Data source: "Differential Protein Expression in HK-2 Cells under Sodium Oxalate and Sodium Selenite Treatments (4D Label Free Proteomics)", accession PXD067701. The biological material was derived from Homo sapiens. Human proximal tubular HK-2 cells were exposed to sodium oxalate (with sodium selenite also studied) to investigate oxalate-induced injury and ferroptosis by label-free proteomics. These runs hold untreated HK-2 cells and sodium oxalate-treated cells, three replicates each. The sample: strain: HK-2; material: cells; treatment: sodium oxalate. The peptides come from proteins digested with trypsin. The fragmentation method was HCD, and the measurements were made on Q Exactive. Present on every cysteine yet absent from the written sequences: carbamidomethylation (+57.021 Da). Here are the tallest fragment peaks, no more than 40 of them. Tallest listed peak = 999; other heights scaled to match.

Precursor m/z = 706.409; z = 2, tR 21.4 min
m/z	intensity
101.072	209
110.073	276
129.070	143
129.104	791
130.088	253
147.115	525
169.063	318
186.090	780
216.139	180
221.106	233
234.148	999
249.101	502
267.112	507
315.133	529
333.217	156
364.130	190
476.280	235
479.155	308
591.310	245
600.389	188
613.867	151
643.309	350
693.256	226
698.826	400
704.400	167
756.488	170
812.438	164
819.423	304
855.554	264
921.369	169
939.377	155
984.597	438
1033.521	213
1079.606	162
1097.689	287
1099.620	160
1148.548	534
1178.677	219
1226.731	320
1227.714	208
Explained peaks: imm(Q) (101.072), y1-18 (129.104), y1-17 (130.088), y1 (147.115), b2-17 (169.063), b2 (186.090), y2-18 (216.139), y2 (234.148), b3 (315.133), y3 (333.217), y11(2+) (613.867), y7 (756.488), b7 (812.438), y8 (855.554), y9 (984.597), b10 (1079.606), y10 (1097.689), b11 (1178.677), y11 (1226.731)
Best candidate: GQEIEVRPGIVSK, probability 99%
Modified residues: none; Calculated monoisotopic mass: 1410.7831 Da; Share of listed intensity explained: 55%; Bond coverage: 9 of 12; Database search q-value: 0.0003; Species: Homo sapiens; Observed mass: 1410.803 Da